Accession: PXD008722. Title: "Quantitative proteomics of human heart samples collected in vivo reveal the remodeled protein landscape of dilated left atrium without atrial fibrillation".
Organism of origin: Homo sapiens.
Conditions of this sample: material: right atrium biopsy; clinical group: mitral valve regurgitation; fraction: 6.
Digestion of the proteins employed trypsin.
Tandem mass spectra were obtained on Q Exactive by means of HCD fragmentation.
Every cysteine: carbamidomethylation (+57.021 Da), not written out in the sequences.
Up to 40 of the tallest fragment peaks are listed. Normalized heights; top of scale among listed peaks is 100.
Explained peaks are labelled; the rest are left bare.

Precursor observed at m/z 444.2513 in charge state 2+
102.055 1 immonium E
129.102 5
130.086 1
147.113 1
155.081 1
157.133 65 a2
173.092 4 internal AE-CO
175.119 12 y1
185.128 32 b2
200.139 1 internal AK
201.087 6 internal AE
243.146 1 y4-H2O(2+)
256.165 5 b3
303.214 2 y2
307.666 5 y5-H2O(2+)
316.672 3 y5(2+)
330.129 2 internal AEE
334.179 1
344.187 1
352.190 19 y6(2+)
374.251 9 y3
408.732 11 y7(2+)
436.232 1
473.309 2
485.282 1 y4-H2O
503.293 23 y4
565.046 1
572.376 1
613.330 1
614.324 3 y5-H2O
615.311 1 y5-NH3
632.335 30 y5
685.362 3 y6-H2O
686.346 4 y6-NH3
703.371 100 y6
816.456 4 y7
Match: ALAEEAKR 0.99
Formula: C37H66N12O13
Mass error: +0.9 ppm
Bonds covered: 7 of 7
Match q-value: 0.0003
From protein: Plectin (PLEC, Q15149)
Residues: 1945-1952
Species: Homo sapiens
Observed mass: 886.488 Da
Residues the ladder does not order: none